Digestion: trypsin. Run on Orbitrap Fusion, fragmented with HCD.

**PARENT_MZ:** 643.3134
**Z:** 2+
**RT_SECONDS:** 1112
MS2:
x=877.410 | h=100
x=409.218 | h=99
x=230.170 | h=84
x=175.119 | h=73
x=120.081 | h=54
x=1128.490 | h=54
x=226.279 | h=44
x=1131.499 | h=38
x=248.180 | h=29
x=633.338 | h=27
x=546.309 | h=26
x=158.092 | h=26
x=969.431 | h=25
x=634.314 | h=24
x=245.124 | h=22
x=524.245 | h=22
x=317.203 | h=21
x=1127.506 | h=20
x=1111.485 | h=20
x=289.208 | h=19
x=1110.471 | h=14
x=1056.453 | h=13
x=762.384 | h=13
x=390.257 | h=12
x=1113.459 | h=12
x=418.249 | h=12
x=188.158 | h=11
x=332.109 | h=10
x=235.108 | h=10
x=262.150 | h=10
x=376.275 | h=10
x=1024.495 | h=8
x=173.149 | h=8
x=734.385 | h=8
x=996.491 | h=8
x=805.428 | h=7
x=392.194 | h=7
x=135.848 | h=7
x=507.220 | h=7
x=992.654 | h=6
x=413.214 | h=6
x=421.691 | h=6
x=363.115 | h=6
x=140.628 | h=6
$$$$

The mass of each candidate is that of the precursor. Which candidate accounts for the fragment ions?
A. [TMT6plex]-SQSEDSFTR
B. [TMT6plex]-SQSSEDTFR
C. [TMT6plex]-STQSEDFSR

[TMT6plex]-STQSEDFSR, listed as C.

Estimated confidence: very high, 99%
Ions assigned: 120.081 imm. F | 158.092 y(1)-17 | 175.119 y(1) | 230.170 cleaved tag | 235.108 internal-FS | 245.124 y(2)-17 | 262.150 y(2) | 289.208 a(1) | 317.203 b(1) | 332.109 internal-SED | 390.257 a(2) | 392.194 y(3)-17 | 409.218 y(3) | 418.249 b(2) | 507.220 y(4)-17 | 524.245 y(4) | 546.309 b(3) | 633.338 b(4) | 634.314 precursor-18^2 | 734.385 a(5) | 762.384 b(5) | 877.410 b(6) | 969.431 y(8)